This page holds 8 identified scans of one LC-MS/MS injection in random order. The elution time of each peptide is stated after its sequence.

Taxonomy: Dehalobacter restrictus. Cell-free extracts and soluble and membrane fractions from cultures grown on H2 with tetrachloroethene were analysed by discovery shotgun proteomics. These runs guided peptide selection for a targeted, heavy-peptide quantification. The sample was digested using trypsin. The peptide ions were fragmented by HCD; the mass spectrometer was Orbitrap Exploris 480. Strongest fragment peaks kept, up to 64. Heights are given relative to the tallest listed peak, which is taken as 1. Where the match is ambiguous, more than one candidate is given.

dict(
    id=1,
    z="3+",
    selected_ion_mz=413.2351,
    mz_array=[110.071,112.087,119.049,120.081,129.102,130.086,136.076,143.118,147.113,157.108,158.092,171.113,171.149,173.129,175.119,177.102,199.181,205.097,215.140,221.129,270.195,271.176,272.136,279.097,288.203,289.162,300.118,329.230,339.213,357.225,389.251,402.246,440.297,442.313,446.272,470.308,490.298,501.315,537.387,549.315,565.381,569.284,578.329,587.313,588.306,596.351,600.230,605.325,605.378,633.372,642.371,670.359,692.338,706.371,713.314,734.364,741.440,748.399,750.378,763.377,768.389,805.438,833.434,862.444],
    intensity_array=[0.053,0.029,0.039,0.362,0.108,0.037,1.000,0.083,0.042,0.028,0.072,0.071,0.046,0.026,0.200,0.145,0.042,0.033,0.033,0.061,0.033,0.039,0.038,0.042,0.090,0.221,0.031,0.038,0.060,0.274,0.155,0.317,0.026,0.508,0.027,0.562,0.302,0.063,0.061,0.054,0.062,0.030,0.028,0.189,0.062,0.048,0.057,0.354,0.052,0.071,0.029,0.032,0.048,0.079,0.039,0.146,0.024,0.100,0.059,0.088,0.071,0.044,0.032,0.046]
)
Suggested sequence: RISIYDTTLR (0.99)
Peak annotations:
- 112.087: R-NH3 immonium
- 136.076: Y immonium
- 157.108: y1-H2O
- 158.092: y1-NH3
- 175.119: y1
- 215.140: internal TL
- 270.195: b2
- 271.176: y2-NH3
- 279.097: internal YD
- 288.203: y2
- 329.230: a3
- 339.213: b3-H2O
- 357.225: b3
- 389.251: y3
- 442.313: a4
- 470.308: b4
- 490.298: y4
- 587.313: y5-H2O
- 605.325: y5
- 605.378: a5
- 633.372: b5
- 748.399: b6
- 750.378: y6-H2O
- 768.389: y6
RT (min): 52.1

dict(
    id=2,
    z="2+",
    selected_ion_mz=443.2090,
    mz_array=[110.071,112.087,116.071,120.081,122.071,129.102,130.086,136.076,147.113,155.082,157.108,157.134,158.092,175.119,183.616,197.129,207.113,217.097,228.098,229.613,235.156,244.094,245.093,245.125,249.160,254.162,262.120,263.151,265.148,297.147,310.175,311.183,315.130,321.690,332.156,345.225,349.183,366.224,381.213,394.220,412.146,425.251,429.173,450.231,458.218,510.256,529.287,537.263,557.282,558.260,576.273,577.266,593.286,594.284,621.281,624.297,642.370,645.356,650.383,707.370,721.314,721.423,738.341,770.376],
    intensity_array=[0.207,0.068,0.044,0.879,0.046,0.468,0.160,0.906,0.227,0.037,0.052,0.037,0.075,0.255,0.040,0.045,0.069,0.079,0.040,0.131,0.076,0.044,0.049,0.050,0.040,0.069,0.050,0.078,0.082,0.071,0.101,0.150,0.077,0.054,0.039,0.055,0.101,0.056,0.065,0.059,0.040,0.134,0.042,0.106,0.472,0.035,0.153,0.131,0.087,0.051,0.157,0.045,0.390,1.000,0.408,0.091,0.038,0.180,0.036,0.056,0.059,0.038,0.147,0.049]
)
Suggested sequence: FNNEAYK (0.99)
Peak annotations:
- 120.081: F immonium
- 129.102: y1-H2O
- 130.086: y1-NH3
- 136.076: Y immonium
- 147.113: y1
- 245.093: b2-NH3
- 262.120: b2
- 310.175: y2
- 315.130: internal NEA
- 381.213: y3
- 429.173: internal NNEA
- 510.256: y4
- 624.297: y5
- 721.314: y6-NH3
- 738.341: y6
Further peaks fit a co-eluting peptide: RPGM(+15.99)YIGSTSSR (3+, m/z 443.22): y1 175.119, b2 254.162, b3 311.183, y3 349.183, y4 450.231, b4 458.218, y5 537.263, y6 594.284, b5 621.281, y7 707.370
RT (min): 35.4

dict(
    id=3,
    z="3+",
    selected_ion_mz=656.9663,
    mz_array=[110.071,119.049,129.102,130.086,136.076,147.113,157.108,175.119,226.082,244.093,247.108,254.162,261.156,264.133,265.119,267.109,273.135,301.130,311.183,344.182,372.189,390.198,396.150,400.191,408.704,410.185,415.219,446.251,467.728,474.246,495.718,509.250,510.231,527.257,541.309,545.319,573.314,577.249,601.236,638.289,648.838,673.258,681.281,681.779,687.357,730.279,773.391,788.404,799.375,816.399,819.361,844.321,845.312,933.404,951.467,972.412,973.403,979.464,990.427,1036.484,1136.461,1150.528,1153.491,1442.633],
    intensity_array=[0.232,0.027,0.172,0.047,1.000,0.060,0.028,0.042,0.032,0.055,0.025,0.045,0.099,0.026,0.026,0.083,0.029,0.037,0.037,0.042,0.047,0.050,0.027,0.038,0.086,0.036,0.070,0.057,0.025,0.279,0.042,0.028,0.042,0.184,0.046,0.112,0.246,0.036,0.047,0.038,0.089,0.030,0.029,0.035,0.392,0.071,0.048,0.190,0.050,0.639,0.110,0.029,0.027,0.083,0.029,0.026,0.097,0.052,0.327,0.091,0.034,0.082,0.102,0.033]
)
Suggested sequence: RPGYVNEYGNYEHENK (0.99)
Peak annotations:
- 110.071: H immonium
- 129.102: y1-H2O
- 130.086: y1-NH3
- 136.076: Y immonium
- 147.113: y1
- 226.082: internal NE-H2O
- 244.093: internal NE
- 254.162: b2
- 261.156: y2
- 264.133: y4²⁺
- 267.109: internal EH
- 311.183: b3
- 344.182: b6²⁺
- 372.189: y3-H2O
- 390.198: y3
- 396.150: internal EHE
- 400.191: b7-NH3²⁺
- 408.704: b7²⁺
- 410.185: y6²⁺
- 446.251: a4
- 474.246: b4
- 495.718: y8²⁺
- 509.250: y4-H2O
- 510.231: y4-NH3
- 527.257: y4
- 545.319: a5
- 573.314: b5
- 577.249: y9²⁺
- 638.289: y5-H2O
- 687.357: b6
- 788.404: a7
- 799.375: b7-NH3
- 816.399: b7
- 819.361: y6
- 933.404: y7
- 951.467: a8
- 972.412: y8-H2O
- 973.403: y8-NH3
- 979.464: b8
- 990.427: y8
- 1036.484: b9
- 1136.461: y9-NH3
- 1150.528: b10
- 1153.491: y9
- 1442.633: b12
RT (min): 41.2

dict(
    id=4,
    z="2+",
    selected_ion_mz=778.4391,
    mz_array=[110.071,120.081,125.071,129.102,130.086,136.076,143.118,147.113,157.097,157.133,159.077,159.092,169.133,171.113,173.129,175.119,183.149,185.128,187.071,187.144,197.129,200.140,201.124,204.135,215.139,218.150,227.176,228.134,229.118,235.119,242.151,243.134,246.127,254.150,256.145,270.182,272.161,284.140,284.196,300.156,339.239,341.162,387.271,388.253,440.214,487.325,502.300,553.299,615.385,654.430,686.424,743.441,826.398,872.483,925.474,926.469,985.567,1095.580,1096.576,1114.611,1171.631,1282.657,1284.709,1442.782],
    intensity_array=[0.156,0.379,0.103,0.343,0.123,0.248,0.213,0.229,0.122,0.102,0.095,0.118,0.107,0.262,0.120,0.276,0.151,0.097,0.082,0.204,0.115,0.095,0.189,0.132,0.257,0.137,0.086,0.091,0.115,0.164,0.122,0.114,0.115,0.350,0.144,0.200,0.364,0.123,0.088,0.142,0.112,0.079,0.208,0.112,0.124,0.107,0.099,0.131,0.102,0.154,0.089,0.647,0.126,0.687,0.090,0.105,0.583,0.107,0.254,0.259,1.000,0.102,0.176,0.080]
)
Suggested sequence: IGTLGELEGALDLVR (0.99)
Peak annotations:
- 143.118: a2
- 157.133: internal AL-CO
- 159.077: internal GT
- 171.113: b2
- 175.119: y1
- 185.128: internal AL
- 187.071: internal GE
- 187.144: internal TL-CO
- 197.129: internal TL-H2O
- 201.124: internal LD-CO
- 215.139: internal TL
- 229.118: internal LD
- 242.151: internal GAL
- 243.134: internal EL
- 254.150: b3-H2O
- 272.161: b3
- 300.156: internal LGE
- 387.271: y3
- 502.300: y4
- 553.299: b6-H2O
- 615.385: y5
- 686.424: y6
- 743.441: y7
- 872.483: y8
- 985.567: y9
- 1114.611: y10
- 1171.631: y11
- 1284.709: y12
- 1442.782: y14
RT (min): 73.6

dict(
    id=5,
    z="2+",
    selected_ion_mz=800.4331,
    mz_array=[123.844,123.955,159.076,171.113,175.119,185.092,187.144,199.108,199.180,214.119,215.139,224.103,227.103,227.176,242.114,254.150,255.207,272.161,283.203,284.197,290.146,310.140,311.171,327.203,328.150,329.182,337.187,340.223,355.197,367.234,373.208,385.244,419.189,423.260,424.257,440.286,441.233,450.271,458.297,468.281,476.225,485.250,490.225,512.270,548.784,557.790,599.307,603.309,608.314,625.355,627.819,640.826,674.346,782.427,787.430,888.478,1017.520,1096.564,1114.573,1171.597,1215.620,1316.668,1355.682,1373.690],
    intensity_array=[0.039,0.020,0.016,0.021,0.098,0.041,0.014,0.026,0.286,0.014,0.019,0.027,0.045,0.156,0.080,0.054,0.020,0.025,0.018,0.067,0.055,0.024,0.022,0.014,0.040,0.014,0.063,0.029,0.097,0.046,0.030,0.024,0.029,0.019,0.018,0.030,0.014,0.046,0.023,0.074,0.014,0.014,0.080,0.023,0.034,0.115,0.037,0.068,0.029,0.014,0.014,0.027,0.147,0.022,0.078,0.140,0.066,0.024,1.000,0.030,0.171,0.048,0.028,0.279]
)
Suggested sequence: ILGTTPETIALAEDR (0.99)
Peak annotations:
- 159.076: internal GT
- 171.113: internal LG
- 175.119: y1
- 187.144: internal TI-CO
- 199.108: internal TP
- 199.180: a2
- 215.139: internal TI
- 227.103: internal PE
- 227.176: b2
- 254.150: internal LGT-H2O
- 272.161: internal LGT
- 284.197: b3
- 290.146: y2
- 310.140: internal TPE-H2O
- 328.150: internal TPE
- 367.234: b4-H2O
- 373.208: internal LGTT
- 385.244: b4
- 419.189: y3
- 441.233: internal PETI
- 468.281: b5-H2O
- 490.225: y4
- 512.270: internal PETIA
- 548.784: y10-H2O²⁺
- 557.790: y10²⁺
- 599.307: y11-H2O²⁺
- 603.309: y5
- 608.314: y11²⁺
- 625.355: internal PETIAL
- 674.346: y6
- 787.430: y7
- 888.478: y8
- 1017.520: y9
- 1096.564: y10-H2O
- 1114.573: y10
- 1215.620: y11
- 1316.668: y12
- 1355.682: y13-H2O
- 1373.690: y13
RT (min): 60.6

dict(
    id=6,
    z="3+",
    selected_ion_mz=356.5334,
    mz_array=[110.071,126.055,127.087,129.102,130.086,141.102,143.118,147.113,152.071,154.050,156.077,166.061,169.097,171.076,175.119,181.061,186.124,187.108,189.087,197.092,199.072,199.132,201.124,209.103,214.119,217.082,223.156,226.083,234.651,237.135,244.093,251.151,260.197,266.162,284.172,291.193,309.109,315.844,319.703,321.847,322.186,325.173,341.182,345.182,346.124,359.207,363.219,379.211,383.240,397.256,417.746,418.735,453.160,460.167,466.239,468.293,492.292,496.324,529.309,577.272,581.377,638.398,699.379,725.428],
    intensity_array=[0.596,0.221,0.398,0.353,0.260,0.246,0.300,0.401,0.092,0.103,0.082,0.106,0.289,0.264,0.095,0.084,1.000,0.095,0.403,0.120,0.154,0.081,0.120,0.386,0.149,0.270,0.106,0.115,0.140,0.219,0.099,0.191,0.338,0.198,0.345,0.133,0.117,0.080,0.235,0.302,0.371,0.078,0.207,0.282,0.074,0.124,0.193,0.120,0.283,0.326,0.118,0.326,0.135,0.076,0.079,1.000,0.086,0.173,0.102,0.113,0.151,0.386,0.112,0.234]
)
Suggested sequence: NVESGIAHIK (0.99)
Peak annotations:
- 110.071: H immonium
- 129.102: y1-H2O
- 130.086: y1-NH3
- 147.113: y1
- 186.124: a2
- 197.092: b2-NH3
- 199.132: y3²⁺
- 209.103: internal AH
- 214.119: b2
- 223.156: internal HI-CO
- 234.651: y4²⁺
- 251.151: internal HI
- 260.197: y2
- 291.193: y5²⁺
- 319.703: y6²⁺
- 322.186: internal IAH
- 363.219: y7²⁺
- 379.211: internal GIAH
- 397.256: y3
- 418.735: y8-H2O²⁺
- 468.293: y4
- 581.377: y5
- 638.398: y6
- 725.428: y7
Further peaks fit a co-eluting peptide: SEENLLVHK (3+, m/z 356.86): b2 217.082, y2 284.172, b3 346.124, y3 383.240, b4 460.167, y4 496.324
RT (min): 42.5

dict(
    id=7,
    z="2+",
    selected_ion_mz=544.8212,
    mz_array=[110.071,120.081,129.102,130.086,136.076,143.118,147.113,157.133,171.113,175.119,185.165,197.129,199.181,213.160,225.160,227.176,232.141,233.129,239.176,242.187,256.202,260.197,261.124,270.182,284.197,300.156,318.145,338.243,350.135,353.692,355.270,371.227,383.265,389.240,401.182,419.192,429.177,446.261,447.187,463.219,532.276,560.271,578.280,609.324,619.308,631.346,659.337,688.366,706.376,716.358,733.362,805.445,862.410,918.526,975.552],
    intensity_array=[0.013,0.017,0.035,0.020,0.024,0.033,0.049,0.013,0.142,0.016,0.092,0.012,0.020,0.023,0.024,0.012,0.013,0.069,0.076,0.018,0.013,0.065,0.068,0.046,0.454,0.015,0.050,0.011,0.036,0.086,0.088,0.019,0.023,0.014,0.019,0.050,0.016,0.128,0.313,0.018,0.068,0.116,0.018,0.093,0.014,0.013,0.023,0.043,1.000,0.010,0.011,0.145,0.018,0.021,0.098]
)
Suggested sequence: LGLVPYGEIK (0.99)
Peak annotations:
- 129.102: y1-H2O
- 130.086: y1-NH3
- 136.076: Y immonium
- 143.118: a2
- 147.113: y1
- 171.113: b2
- 185.165: internal LV-CO
- 197.129: internal VP
- 213.160: internal LV
- 233.129: internal PY-CO
- 242.187: y2-H2O
- 256.202: a3
- 260.197: y2
- 261.124: internal PY
- 270.182: internal GLV
- 284.197: b3
- 300.156: internal GEI
- 318.145: internal PYG
- 350.135: internal YGE
- 353.692: y6²⁺
- 355.270: a4
- 371.227: y3-H2O
- 383.265: b4
- 389.240: y3
- 446.261: y4
- 447.187: internal PYGE
- 463.219: internal YGEI
- 560.271: internal PYGEI
- 609.324: y5
- 688.366: y6-H2O
- 706.376: y6
- 805.445: y7
- 918.526: y8
- 975.552: y9
RT (min): 60.6

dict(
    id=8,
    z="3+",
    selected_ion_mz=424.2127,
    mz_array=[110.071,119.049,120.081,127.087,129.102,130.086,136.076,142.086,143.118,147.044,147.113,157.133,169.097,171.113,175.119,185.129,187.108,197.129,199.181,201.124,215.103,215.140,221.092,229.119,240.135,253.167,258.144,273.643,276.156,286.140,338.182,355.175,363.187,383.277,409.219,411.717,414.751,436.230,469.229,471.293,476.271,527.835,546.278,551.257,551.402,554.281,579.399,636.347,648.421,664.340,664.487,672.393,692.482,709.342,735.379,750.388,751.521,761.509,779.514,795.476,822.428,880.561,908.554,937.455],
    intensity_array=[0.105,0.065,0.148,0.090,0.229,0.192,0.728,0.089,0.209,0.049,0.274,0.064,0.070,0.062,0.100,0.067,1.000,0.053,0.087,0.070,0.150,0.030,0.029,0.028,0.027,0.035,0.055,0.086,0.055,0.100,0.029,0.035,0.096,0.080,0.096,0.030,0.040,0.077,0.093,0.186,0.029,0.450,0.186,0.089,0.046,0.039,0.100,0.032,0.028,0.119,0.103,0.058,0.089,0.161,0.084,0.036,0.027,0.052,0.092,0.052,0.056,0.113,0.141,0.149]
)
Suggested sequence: YGIDLYHAYR (0.99)
Peak annotations:
- 110.071: H immonium
- 136.076: Y immonium
- 175.119: y1
- 221.092: b2
- 273.643: y4²⁺
- 286.140: internal GID
- 338.182: y2
- 355.175: y5²⁺
- 409.219: y3
- 411.717: y6²⁺
- 469.229: y7²⁺
- 546.278: y4
- 554.281: y9²⁺
- 709.342: y5
- 822.428: y6
- 937.455: y7
RT (min): 55.4